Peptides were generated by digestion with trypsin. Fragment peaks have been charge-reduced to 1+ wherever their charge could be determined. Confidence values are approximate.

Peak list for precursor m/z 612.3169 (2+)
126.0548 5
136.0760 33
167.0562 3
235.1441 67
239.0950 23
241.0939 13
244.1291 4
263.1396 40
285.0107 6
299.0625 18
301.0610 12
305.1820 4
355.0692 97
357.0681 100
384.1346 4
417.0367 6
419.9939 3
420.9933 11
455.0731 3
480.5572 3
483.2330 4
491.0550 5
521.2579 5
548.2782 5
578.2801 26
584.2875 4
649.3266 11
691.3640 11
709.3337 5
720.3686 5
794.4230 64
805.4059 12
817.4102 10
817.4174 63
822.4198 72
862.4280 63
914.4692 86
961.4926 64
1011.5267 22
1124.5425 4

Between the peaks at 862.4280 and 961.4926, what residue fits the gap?
The distance between the peaks is 99.0646, which fits the residue mass of valine (V), 99.0684.

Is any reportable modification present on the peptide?
Modified: yes (deamidation on N9).

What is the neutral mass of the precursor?
(m/z − 1.00728) × 2 = 1222.619 Da.

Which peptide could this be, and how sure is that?
VYVGNLGTN(deam)ASK (confidence 0.95)

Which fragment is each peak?
305.1820 -> y3; 521.2579 -> y5; 578.2801 -> y6; 691.3640 -> y7; 805.4059 -> y8; 862.4280 -> y9; 961.4926 -> y10; 263.1396 -> b2; 235.1441 -> a2; 136.0760 -> imm. Y